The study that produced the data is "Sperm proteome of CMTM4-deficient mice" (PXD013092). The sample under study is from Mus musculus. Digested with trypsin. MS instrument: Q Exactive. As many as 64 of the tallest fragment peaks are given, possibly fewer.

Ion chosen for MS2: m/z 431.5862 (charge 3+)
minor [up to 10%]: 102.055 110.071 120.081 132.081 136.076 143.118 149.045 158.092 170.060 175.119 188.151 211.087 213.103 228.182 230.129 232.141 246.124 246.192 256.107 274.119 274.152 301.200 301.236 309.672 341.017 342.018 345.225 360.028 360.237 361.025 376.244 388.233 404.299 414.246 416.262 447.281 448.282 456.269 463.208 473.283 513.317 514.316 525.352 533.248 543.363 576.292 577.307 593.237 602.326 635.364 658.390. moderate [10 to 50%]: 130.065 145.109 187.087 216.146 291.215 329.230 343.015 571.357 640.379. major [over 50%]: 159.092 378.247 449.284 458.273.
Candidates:
- [+144.1021]-ALEISWASK[+144.1021] | confident
Modified residues: an iTRAQ 4-plex tag on the N-terminus and an iTRAQ 4-plex tag on K9
Calculated mass: 1291.7380 Da
Mass error: -0.9 ppm
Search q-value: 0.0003
Organism: Mus musculus
Explained peaks:
y(1): 291.215
y(2): 378.247
y(3): 449.284
y(4): 635.364
b(1): 216.146
b(2): 329.230
b(3): 458.273
b(4): 571.357
b(5): 658.390
y(2)-H2O: 360.237
y(4)-NH3^2: 309.672
b(5)-H2O: 640.379
a(1): 188.151
a(2): 301.236
a(4): 543.363
int(SW-CO): 246.124
int(SW-H2O): 256.107
int(SW): 274.119
E immonium: 102.055
W immonium: 159.092
whole tag: 145.109